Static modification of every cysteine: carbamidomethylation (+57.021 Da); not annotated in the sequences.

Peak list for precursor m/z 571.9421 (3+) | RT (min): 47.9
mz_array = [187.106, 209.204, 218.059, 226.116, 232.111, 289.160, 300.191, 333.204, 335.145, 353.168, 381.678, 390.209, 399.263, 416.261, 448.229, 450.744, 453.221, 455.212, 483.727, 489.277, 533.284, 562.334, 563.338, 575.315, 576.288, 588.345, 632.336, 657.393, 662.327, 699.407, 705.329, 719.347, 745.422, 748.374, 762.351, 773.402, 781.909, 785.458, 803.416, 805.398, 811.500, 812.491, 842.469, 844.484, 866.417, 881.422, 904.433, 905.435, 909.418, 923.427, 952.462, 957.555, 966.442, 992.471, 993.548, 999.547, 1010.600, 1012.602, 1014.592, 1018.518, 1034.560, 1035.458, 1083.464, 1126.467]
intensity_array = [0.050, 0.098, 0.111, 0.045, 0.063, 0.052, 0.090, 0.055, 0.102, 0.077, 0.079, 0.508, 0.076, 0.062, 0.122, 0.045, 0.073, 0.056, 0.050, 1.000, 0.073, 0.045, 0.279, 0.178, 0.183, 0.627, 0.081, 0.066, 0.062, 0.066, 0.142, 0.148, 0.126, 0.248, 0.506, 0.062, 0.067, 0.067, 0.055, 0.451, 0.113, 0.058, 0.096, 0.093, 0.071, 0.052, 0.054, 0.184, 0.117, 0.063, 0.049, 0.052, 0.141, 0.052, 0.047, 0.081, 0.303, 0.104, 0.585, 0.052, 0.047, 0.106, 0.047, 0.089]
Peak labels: 289.16 y2, 390.21 y3, 489.28 y4, 588.35 y5, 748.37 y6, 805.40 y7, 952.46 y8, 335.15 b3, 448.23 b4, 576.29 b5, 705.33 b6, 353.17 b6²⁺, 762.35 b7, 381.68 b7²⁺, 909.42 b8, 455.21 b8²⁺, 966.44 b9, 483.73 b9²⁺, 1126.47 b10, 881.42 a8, 218.06 GC internal, 300.19 VVT internal
Hits:
  [Carbamyl]-PGHLQEGFGCVVTNR [99%]
Error: -0.5 ppm
Explained intensity: 54%
Backbone bonds with an ion: 11 of 14
Source protein: SERPINE1 mRNA-binding protein 1 (SERBP1, Q8NC51)
Position in protein: 2-16
Observed mass: 1712.804 Da
Order not fixed by the main ion series: P1-H3, N14-R15

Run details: The sample was prepared from Homo sapiens. Conditions of this sample: strain: BT-474; material: cultured breast cancer cells; extract: full proteome, hydrophilic strong anion exchange fractionation; fraction: 4. Enzyme: trypsin. Tandem mass spectra were obtained by HCD.